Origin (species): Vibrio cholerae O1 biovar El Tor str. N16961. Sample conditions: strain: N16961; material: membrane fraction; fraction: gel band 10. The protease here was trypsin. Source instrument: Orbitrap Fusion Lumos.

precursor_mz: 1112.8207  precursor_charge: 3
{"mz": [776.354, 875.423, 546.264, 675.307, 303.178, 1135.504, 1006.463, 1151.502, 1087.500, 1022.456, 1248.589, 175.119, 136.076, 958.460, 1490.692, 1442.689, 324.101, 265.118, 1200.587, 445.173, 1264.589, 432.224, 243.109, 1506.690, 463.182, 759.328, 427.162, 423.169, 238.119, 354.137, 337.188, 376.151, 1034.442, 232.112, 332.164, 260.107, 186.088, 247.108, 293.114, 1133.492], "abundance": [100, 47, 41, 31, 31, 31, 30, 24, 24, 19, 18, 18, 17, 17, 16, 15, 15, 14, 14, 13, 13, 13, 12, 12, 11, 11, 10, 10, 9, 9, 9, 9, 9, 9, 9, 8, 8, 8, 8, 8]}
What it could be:
* EYTSMANPASVYC[+57.0215]VEQGGQLEM[+15.9949]VTENEQR: 70%
* EYTSM[+15.9949]ANPASVYC[+57.0215]VEQGGQLEMVTENEQR: 15%
Annotated peaks (first sequence): Y immonium at 136.076; y1 at 175.119; int(AN) at 186.088; int(C[+57.0215]V-CO) at 232.112; int(QGG) at 243.109; int(C[+57.0215]V) at 260.107; a2 at 265.118; b2 at 293.114; y2 at 303.178; int(YC[+57.0215]) at 324.101; b3-H2O at 376.151; int(VYC[+57.0215]) at 423.169; y3 at 432.224; b4-H2O at 463.182; y4 at 546.264; y5 at 675.307; y6-NH3 at 759.328; y6 at 776.354; y7 at 875.423; y8-CH4SO at 958.460; y8 at 1022.456; y9-CH4SO at 1087.500; b11-H2O at 1133.492; b11 at 1151.502; y10-CH4SO at 1200.587; y10 at 1264.589; y13-CH4SO at 1442.689; y13 at 1506.690